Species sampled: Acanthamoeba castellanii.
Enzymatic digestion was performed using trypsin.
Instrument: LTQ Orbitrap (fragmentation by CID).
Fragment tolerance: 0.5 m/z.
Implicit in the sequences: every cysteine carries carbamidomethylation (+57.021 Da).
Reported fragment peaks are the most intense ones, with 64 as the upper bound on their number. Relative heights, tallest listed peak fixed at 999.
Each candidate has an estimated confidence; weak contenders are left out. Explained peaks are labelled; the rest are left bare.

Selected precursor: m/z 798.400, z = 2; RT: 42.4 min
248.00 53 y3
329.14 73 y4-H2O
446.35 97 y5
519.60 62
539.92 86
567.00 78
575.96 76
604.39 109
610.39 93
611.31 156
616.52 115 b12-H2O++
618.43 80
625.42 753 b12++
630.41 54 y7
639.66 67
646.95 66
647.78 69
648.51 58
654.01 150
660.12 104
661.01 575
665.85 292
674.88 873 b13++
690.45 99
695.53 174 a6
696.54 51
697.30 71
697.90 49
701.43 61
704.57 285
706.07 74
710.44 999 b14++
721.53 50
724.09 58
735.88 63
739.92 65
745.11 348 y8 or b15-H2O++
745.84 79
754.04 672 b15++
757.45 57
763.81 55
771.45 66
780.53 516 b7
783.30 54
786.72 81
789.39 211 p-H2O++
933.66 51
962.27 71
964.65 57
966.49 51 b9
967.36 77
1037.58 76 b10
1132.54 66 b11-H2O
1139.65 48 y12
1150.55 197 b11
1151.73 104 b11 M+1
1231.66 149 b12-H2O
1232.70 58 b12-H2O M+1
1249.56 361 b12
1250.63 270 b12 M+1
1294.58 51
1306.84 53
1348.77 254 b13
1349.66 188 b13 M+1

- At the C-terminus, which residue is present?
  A (alanine).

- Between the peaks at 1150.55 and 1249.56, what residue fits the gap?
  With a residue mass of 99.07, valine (V) matches the gap of 99.01.

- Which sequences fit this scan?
  * ELVDEHGADALVVASA (0.99)